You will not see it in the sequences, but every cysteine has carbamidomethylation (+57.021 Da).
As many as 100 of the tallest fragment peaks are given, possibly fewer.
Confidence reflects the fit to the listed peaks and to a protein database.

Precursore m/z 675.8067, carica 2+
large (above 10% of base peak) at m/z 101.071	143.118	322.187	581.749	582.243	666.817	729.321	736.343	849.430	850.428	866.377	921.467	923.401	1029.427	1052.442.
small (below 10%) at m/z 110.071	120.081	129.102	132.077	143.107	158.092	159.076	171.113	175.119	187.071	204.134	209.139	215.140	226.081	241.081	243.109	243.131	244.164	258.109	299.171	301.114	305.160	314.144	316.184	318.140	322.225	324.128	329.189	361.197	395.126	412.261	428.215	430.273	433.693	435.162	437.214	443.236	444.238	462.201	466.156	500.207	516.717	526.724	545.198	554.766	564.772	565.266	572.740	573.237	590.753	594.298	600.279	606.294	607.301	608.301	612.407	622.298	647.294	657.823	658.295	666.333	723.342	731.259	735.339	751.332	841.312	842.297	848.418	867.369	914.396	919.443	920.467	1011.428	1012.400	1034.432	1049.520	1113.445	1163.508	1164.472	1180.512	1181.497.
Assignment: GLQEGHEYDFR, 99%
PTMs: none
Mass error: -0.9 ppm
Share of listed intensity explained: 65%
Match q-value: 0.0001
Protein's organism: Psylliodes chrysocephalus
Fragment annotation:
Q immonium 101.071
H immonium 110.071
F immonium 120.081
a2+ 143.118
y1-NH3+ 158.092
b2+ 171.113
y1+ 175.119
int. QE 258.109
b3+ 299.171
y2-NH3+ 305.160
y2+ 322.187
int. EGH 324.128
b4+ 428.215
y6++ 433.693
y3+ 437.214
y7++ 462.201
y8++ 526.724
int. HEYD 545.198
y9-H2O++ 581.749
y9-NH3++ 582.243
y9++ 590.753
a6+ 594.298
y4+ 600.279
b6+ 622.298
y10++ 647.294
a7+ 723.342
y5+ 729.321
b7+ 751.332
y6+ 866.377
b8+ 914.396
y7+ 923.401
b9-NH3+ 1012.400
b9+ 1029.427
y8-H2O+ 1034.432
y8+ 1052.442
y9+ 1180.512
Probably co-isolated: GENQAIEYNGPR [z=2] - b2+ 187.071, b3+ 301.114, y4+ 443.236, b5+ 500.207, y6+ 735.339

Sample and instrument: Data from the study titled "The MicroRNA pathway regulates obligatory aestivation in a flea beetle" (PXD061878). The material is from Psylliodes chrysocephalus. Conditions of this sample: material: whole body, adult females (pool of 4). Protease: trypsin. MS instrument: Q Exactive | fragmentation: HCD.